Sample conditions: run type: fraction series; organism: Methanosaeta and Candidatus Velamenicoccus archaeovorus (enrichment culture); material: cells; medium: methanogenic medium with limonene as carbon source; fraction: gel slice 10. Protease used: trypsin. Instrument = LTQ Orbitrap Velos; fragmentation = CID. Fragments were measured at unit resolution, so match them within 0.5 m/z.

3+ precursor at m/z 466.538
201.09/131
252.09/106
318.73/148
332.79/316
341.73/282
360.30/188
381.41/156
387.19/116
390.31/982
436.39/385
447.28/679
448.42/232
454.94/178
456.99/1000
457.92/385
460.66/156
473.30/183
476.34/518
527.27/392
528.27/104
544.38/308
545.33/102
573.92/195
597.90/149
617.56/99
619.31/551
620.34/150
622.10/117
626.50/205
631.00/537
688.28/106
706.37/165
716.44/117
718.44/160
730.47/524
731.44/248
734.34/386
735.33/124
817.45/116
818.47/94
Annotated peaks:
y4	447.28
y6	619.31
y7	734.34
y8^2	436.39
y10^2	573.92
y11^2	631.00
b2	252.09
b4	527.27
b5^2	332.79
b6^2	390.31
b8^2	476.34
b10^2	597.90
b11^2	626.50
precursor-H2O^3	460.66
y4 13C	448.42
b4 13C	528.27
y6 13C	620.34
y7 13C	735.33
Peptide call: HNFQHN[Deamidated]GDWGGK - 99%
PTMs: deamidation on N6 | Elemental formula: C61H80N20O19 | Theoretical neutral mass: 1396.5909 Da | Cleavages seen: 8 of 11 | Stretches of unproven order: F3-Q4, G7-D8, W9-G10